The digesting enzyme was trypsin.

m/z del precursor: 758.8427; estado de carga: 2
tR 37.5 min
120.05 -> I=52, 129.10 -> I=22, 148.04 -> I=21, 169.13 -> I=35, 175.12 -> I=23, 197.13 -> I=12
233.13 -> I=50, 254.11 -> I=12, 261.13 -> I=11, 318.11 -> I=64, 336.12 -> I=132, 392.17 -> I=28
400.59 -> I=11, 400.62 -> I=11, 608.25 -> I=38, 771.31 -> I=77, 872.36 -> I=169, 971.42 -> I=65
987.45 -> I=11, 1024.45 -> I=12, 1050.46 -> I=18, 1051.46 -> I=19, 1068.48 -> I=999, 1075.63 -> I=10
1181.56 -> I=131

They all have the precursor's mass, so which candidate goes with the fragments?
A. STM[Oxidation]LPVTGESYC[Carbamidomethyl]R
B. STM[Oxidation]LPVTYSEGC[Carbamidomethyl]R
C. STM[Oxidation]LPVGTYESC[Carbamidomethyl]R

Which one? B, STM[Oxidation]LPVTYSEGC[Carbamidomethyl]R.

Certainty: 0.99
Assigned peaks:
mz,ion
175.12,y(1)
392.17,y(3)
608.25,y(5)
771.31,y(6)
872.36,y(7)
971.42,y(8)
1068.48,y(9)
1181.56,y(10)
336.12,b(3)
1051.46,y(9)-NH3
318.11,b(3)-H2O
169.13,internal-PV-CO
197.13,internal-PV
233.13,internal-M[Oxidation]L-CO
261.13,internal-M[Oxidation]L